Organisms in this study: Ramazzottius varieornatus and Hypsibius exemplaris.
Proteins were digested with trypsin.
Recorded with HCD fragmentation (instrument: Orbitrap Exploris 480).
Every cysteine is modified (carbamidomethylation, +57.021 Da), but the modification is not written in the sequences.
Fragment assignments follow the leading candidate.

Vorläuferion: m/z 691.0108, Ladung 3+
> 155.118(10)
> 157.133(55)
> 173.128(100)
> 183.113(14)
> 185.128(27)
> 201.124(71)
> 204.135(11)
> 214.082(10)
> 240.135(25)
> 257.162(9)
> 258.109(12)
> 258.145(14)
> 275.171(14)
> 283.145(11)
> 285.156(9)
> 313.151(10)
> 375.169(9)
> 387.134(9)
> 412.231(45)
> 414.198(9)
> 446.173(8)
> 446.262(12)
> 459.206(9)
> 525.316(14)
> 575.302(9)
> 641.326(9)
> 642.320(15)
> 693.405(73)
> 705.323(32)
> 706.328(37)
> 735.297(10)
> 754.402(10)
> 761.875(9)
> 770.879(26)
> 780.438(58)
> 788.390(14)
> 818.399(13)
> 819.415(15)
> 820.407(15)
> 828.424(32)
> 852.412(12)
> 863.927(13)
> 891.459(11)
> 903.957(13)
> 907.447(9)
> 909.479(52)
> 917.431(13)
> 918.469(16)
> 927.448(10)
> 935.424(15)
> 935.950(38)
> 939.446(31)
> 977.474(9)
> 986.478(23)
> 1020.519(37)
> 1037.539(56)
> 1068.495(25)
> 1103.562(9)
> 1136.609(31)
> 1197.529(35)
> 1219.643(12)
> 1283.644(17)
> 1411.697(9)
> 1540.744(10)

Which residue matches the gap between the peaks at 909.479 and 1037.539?
gap=128.060; residue=glutamine (Q); residue mass=128.059

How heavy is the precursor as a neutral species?
With 1.00728 as the proton mass, (m/z − 1.00728) × 3 = 2070.011 Da.

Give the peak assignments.
a2 (173.13), b2-H2O (183.11), b2 (201.12), b3-H2O (240.14), y2-H2O (257.16), internal EQ (258.11), b3 (258.15), y2 (275.17), internal QM[+15.9949]V (375.17), y3 (412.23), b5-H2O (414.20), y4 (525.32), y11^2 (642.32), y6 (693.41), y13-H2O^2 (761.88), y13^2 (770.88), y7 (780.44), b8 (788.39), y14^2 (820.41), y15^2 (863.93), y8-H2O (891.46), y17-CH4SO^2 (903.96), y16^2 (907.45), y8 (909.48), y17-NH3^2 (927.45), b9 (935.42), y17^2 (935.95), y18-H2O^2 (977.47), y18^2 (986.48), y9-NH3 (1020.52), y9 (1037.54), y10 (1136.61), y11-CH4SO (1219.64), y11 (1283.64), y12 (1411.70), y13 (1540.74)

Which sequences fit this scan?
VTGSSVEQM[+15.9949]VQESPALHQK
Confidence: firm, 99%
Looks chimeric with: ALEESNYELEGK [z=2] - b2 (185.13), y2 (204.14), y4 (446.26), y5 (575.30), y7 (852.41), y8 (939.45), y10 (1197.53)